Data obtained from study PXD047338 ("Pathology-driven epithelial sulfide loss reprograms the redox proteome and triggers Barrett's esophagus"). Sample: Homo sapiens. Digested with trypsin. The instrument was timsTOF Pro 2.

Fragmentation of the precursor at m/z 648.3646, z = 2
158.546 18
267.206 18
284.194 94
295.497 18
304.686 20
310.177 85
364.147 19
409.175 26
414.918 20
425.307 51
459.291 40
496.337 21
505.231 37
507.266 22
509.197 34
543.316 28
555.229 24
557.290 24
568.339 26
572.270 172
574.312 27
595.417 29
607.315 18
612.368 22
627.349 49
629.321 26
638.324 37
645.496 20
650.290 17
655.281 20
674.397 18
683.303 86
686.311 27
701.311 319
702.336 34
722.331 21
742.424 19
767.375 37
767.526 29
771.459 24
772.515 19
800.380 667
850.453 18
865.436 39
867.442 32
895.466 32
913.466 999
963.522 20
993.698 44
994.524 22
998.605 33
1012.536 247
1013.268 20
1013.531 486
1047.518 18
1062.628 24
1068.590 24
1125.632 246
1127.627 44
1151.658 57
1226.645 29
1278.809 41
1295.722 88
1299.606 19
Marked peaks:
- 913.466: y7
- 800.380: y6
- 701.311: y5
- 1012.536: y8
- 1125.632: y9
- 572.270: y4
- 284.194: b3
- 1295.722: prec
- 683.303: y5-H2O
- 310.177: y2
- 895.466: y7-H2O
- 595.417: b6
- 994.524: y8-H2O
Proposed sequence: AVIVLVEN[Deamidated]FYK
Estimated confidence: 95%
Chemical formula: C63H98N12O17
Monoisotopic mass: 1294.7173 Da
Mass error: -2.0 ppm
Intensity explained: 62%
Cleavages seen: 7 of 10
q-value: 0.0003
Precursor neutral mass: 1294.715 Da
Stretches of unproven order: A1-V2, N8-F9, Y10-K11